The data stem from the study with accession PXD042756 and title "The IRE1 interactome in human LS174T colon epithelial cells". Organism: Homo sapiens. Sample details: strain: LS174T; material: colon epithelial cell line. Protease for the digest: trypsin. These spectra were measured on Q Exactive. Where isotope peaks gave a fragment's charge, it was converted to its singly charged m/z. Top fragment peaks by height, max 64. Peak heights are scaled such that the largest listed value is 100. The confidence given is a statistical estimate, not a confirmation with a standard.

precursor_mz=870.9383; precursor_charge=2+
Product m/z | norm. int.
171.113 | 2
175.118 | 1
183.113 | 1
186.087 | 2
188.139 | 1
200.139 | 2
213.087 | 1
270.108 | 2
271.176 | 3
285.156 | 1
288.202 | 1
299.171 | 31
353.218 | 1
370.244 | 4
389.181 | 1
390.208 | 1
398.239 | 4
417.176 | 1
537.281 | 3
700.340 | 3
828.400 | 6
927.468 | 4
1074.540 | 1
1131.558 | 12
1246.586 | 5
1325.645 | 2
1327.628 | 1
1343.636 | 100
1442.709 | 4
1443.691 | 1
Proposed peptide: LGQVPDGFVQYFTNR, 0.99
Molecular formula: C80H117N21O23 | Explained intensity: 94% | Source protein: Serine/threonine-protein kinase/endoribonuclease IRE2 (ERN2, Q76MJ5) | Species: Homo sapiens | Neutral mass: 1739.862 Da | Order not fixed by the main ion series: L1-G2, T13-N14
Matched peaks: y11 = 1343.636, b3 = 299.171, y9 = 1131.558, y6 = 828.400, y10 = 1246.586, y7 = 927.468, y12 = 1442.709, a4 = 370.244, b4 = 398.239, y5 = 700.340, a3 = 271.176, y4 = 537.281, b2 = 171.113, int(GQ) = 186.087, int(PDG) = 270.108, y3 = 390.208, int(GQV) = 285.156, y8 = 1074.540, int(PDGF) = 417.176, int(PD) = 213.087, y1 = 175.118